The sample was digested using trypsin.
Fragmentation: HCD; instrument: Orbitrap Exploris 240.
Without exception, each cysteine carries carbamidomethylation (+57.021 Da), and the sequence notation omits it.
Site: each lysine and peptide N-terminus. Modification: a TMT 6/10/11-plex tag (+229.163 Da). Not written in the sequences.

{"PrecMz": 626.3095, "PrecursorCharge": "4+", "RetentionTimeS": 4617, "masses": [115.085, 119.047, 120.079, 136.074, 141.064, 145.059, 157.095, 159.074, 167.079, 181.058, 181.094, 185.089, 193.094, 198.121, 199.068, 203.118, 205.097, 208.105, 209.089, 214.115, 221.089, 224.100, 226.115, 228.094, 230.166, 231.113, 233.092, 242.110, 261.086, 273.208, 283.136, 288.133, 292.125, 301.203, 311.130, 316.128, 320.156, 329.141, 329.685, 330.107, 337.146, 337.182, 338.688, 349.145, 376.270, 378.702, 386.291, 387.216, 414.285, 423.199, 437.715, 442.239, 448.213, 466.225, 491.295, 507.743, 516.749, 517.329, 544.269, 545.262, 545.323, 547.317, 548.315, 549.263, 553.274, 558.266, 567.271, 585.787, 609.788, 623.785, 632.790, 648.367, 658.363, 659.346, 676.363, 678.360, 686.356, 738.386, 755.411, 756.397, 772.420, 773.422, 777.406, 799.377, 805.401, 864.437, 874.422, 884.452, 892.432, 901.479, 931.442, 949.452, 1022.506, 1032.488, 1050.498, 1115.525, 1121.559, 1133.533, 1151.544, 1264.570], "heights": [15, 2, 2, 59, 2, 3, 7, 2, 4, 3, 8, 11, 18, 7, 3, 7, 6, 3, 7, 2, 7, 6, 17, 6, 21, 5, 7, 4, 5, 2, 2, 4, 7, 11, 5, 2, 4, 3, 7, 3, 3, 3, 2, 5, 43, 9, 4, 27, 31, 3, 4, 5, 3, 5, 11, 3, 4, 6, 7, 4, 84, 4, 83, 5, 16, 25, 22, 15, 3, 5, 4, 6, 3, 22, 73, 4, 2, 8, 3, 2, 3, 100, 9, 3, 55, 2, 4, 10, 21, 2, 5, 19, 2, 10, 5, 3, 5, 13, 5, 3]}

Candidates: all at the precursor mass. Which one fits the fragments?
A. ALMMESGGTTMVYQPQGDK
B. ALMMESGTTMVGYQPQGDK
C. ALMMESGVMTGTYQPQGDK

Chosen: B (ALMMESGTTMVGYQPQGDK).

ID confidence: firm, 99%
Assignments: 376.270 (y1), 491.295 (y2), 548.315 (y3), 338.688 (y4 2+), 773.422 (y5), 387.216 (y5 2+), 901.479 (y6), 1121.559 (y8), 301.203 (b1), 414.285 (b2), 545.323 (b3), 676.363 (b4), 805.401 (b5), 892.432 (b6), 949.452 (b7), 1050.498 (b8), 1151.544 (b9), 658.363 (y4-H2O), 659.346 (y4-NH3), 329.685 (y4-H2O 2+), 755.411 (y5-H2O), 756.397 (y5-NH3), 378.702 (y5-NH3 2+), 884.452 (y6-NH3), 442.239 (y6-H2O 2+), 874.422 (b6-H2O), 931.442 (b7-H2O), 1032.488 (b8-H2O), 1133.533 (b9-H2O), 1264.570 (b10-H2O), 273.208 (a1), 386.291 (a2), 517.329 (a3), 648.367 (a4), 777.406 (a5), 864.437 (a6), 1022.506 (a8), 141.064 (int GT-H2O), 145.059 (int SG), 157.095 (int VG), 159.074 (int GT), 193.094 (int GY-CO), 198.121 (int QP-CO), 203.118 (int MV-CO), 205.097 (int TM-CO), 221.089 (int GY), 226.115 (int QP), 231.113 (int MV), 233.092 (int TM), 261.086 (int ME), 283.136 (int PQG), 288.133 (int MVG), 292.125 (int YQ), 320.156 (int VGY), 349.145 (int GYQ), 448.213 (int VGYQ), 136.074 (imm Y), 230.166 (tag ion)